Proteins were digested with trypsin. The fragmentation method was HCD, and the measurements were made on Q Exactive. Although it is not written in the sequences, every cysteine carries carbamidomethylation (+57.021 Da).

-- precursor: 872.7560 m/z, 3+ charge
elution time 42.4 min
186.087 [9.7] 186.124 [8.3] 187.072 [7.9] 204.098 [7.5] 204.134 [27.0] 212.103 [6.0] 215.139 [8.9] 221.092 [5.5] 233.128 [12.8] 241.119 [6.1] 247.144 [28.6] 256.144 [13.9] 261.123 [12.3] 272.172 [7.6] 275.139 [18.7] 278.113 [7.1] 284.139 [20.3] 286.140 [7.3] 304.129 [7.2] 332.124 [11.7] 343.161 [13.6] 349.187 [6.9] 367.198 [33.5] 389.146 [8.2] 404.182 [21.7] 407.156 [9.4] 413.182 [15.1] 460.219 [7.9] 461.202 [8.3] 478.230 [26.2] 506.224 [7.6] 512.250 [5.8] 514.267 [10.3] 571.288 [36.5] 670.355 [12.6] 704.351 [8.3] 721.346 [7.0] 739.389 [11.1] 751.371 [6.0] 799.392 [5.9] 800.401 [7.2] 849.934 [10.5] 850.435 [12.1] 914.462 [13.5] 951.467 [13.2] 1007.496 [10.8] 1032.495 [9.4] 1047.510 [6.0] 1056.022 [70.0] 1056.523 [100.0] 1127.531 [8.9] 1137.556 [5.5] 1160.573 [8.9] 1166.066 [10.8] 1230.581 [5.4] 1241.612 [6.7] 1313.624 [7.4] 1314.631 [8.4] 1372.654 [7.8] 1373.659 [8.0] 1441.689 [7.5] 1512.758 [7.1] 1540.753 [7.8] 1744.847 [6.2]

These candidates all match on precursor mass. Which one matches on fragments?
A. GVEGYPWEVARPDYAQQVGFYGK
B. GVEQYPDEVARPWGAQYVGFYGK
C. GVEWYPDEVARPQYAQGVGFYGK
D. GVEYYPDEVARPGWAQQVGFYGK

Final answer: A, GVEGYPWEVARPDYAQQVGFYGK.

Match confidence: 0.99
Marked peaks: 186.124 is y2-H2O; 204.134 is y2; 286.140 is b3; 343.161 is b4; 349.187 is y3-H2O; 367.198 is y3; 413.182 is int. PWE; 478.230 is a5; 506.224 is b5; 512.250 is int. PWEV; 514.267 is y4; 571.288 is y5; 670.355 is y6; 739.389 is int. PWEVAR; 800.401 is y14(2+); 849.934 is y15(2+); 850.435 is y15(2+)+i; 914.462 is y16(2+); 1007.496 is y17(2+); 1047.510 is y18-NH3(2+); 1056.022 is y18(2+); 1056.523 is y18(2+)+i; 1137.556 is y19(2+); 1160.573 is y10; 1166.066 is y20(2+); 1230.581 is y21(2+); 1372.654 is y12; 1373.659 is y12+i